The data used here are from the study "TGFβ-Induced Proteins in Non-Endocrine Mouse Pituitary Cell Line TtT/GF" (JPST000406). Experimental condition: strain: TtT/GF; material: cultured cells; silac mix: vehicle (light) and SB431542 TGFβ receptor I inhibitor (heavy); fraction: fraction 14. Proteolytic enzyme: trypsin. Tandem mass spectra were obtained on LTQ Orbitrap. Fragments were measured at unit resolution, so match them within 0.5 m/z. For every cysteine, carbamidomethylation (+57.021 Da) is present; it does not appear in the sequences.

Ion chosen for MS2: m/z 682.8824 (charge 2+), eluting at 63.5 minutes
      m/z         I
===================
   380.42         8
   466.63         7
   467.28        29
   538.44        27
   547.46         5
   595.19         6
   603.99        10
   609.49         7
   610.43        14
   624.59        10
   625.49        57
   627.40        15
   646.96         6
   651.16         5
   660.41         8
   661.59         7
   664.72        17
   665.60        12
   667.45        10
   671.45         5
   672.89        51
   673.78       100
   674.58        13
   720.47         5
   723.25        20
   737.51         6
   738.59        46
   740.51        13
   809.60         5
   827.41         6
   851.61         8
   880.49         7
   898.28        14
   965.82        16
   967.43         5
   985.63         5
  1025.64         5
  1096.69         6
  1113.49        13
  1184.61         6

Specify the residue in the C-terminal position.
The residue is arginine (R).

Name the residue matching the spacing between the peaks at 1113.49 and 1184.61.
Spacing 71.12 -> alanine (A), residue mass 71.04.

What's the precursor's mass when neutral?
That works out to 1363.750 Da: (m/z − 1.00728) × 2.

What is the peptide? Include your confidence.
ASLQNLLSASQAR[+6.0201]
Certainty: near certain

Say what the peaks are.
- 380.42: y3
- 467.28: y4
- 538.44: y5
- 547.46: y10^2+
- 603.99: y11^2+
- 609.49: b6-H2O
- 610.43: b6-NH3
- 625.49: y6
- 627.40: b6
- 673.78: precursor-H2O^2+
- 720.47: y7-H2O
- 738.59: y7
- 740.51: b7
- 809.60: b8-H2O
- 827.41: b8
- 851.61: y8
- 880.49: b9-H2O
- 965.82: y9
- 985.63: b10
- 1096.69: b11-NH3
- 1113.49: b11
- 1184.61: b12

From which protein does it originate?
Fumarylacetoacetase (Fah, P35505), residues 83 to 95.

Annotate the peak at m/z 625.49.
m/z 625.49 is labelled y6, which refers to the last 6 residues (SASQAR), charge 1+.

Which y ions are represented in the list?
y3, y4, y5, y6, y7, y8, y9, y10 and y11.